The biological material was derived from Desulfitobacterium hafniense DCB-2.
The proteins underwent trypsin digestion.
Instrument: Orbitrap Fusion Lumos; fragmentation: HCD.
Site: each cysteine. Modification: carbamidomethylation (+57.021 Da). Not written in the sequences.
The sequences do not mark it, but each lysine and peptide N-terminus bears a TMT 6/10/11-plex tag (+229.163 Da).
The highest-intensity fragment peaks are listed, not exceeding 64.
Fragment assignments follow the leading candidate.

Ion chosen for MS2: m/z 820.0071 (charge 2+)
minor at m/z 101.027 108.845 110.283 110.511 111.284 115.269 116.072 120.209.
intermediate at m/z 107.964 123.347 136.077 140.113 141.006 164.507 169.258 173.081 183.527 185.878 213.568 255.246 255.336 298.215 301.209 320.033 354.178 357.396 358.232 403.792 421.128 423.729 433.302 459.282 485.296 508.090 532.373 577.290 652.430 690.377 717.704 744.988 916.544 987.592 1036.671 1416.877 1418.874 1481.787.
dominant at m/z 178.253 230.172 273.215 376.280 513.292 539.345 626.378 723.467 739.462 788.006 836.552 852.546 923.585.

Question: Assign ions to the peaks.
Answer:
ion	m/z
imm(Y)	136.077
cleaved tag	230.172
a1+	273.215
internal ILA	298.215
b1+	301.209
y1+	376.280
b3-CH4SO+	513.292
y2+	539.345
b3+	577.290
b4-CH4SO+	626.378
y3+	652.430
b4+	690.377
y4+	723.467
b5-CH4SO+	739.462
precursor-CH4SO++	788.006
y5+	836.552
b6-CH4SO+	852.546
b6+	916.544
b7-CH4SO+	923.585
b7+	987.592
b8-CH4SO+	1036.671

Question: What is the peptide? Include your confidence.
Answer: AM[+15.9949]EIILAIYK
Confidence: 99%
Lower-ranked matches: none